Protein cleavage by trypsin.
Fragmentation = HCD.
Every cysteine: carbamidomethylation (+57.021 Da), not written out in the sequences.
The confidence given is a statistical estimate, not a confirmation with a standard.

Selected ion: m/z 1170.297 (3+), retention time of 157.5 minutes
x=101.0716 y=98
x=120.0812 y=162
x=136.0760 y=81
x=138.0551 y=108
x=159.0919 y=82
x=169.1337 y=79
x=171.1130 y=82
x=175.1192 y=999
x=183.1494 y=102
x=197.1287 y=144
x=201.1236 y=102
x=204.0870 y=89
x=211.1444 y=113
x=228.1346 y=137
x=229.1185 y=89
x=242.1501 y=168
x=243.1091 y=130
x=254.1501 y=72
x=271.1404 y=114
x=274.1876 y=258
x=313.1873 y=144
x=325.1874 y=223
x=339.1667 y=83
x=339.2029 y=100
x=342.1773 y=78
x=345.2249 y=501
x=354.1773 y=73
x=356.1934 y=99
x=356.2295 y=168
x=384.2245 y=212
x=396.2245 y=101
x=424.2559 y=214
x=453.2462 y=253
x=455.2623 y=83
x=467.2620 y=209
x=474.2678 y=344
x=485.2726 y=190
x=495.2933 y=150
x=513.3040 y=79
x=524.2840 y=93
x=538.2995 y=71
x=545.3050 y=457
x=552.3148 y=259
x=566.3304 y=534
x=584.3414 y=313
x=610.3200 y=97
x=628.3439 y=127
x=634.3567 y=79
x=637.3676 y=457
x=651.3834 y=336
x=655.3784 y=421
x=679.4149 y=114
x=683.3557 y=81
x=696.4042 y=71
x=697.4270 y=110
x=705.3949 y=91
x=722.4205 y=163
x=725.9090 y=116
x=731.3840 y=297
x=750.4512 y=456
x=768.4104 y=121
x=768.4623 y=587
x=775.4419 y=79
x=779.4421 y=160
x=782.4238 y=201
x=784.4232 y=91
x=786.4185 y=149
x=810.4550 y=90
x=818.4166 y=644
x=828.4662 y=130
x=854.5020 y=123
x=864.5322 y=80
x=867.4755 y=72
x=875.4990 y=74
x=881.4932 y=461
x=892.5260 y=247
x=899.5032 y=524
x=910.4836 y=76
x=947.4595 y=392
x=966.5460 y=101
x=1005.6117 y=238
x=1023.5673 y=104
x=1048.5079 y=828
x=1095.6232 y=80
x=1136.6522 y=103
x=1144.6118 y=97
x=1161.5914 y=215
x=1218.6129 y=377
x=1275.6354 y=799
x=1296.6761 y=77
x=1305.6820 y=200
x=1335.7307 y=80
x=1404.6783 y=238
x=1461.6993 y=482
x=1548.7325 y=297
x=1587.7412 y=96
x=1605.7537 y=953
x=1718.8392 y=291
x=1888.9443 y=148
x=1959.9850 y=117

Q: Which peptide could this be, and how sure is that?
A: AAAGLTVALMPVLNQVAGLLGSGEGGLTESWAEAVR
How sure: secure

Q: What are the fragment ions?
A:
  175.12 y1
  274.19 y2
  345.22 y3
  474.27 y4
  545.31 y5
  731.38 y6
  818.42 y7
  947.46 y8
  1048.51 y9
  1161.59 y10
  1218.61 y11
  1275.64 y12
  1404.68 y13
  1461.70 y14
  1548.73 y15
  1605.75 y16
  1718.84 y17
  1888.94 y19
  1959.99 y20
  1305.68 y26 2+
  271.14 b4
  384.22 b5
  485.27 b6
  584.34 b7
  655.38 b8
  768.46 b9
  899.50 b10
  1095.62 b12
  1587.74 y16-H2O
  1296.68 y26-H2O 2+
  467.26 b6-H2O
  566.33 b7-H2O
  637.37 b8-H2O
  750.45 b9-H2O
  881.49 b10-H2O
  356.23 a5
  169.13 int PV-CO
  171.11 int GL
  197.13 int PV
  201.12 int TV
  228.13 int LN
  242.15 int AGL
  243.11 int NQ
  313.19 int AAGL
  342.18 int NQV
  356.19 int LNQ
  424.26 int PVLN
  455.26 int VLNQ
  552.31 int PVLNQ
  651.38 int PVLNQV
  101.07 Imm-Q
  159.09 Imm-W

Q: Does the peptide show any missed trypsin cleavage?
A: None.